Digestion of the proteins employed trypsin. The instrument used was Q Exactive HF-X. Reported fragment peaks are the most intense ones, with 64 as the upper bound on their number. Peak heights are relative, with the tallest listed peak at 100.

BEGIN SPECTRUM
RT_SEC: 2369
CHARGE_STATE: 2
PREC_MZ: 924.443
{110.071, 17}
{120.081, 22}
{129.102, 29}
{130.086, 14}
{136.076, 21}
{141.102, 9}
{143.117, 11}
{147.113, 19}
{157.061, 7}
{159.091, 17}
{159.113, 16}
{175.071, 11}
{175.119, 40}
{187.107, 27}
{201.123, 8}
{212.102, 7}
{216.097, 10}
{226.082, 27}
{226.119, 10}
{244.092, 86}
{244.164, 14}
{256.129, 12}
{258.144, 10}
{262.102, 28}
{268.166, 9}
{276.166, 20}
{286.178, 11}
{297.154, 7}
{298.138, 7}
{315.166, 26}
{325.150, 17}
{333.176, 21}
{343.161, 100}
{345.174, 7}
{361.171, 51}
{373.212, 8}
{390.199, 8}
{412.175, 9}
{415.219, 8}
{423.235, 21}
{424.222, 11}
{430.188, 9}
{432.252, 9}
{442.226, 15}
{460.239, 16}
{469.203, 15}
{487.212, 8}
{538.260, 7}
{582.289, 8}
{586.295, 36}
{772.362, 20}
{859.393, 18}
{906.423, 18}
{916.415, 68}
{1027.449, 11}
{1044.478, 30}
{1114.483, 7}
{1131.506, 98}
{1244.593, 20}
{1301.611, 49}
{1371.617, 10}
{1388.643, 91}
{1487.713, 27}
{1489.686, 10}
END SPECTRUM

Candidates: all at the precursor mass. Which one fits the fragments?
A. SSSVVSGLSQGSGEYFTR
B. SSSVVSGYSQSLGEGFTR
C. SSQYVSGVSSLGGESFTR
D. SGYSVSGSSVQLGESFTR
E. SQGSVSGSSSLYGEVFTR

Result: A, SSSVVSGLSQGSGEYFTR.

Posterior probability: 99%
Identified fragments: 175.119 (y1), 276.166 (y2), 423.235 (y3), 586.295 (y4), 772.362 (y6), 859.393 (y7), 916.415 (y8), 1044.478 (y9), 1131.506 (y10), 1244.593 (y11), 1301.611 (y12), 1388.643 (y13), 1487.713 (y14), 175.071 (b2), 262.102 (b3), 361.171 (b4), 460.239 (b5), 1027.449 (y9-NH3), 1114.483 (y10-NH3), 1371.617 (y13-NH3), 157.061 (b2-H2O), 244.092 (b3-H2O), 343.161 (b4-H2O), 442.226 (b5-H2O), 333.176 (a4), 159.113 (int(SV-CO)), 187.107 (int(SV)), 201.123 (int(LS)), 216.097 (int(SQ)), 258.144 (int(SGL)), 268.166 (int(SVV-H2O)), 286.178 (int(SVV)), 345.174 (int(SGLS)), 120.081 (imm. F), 136.076 (imm. Y)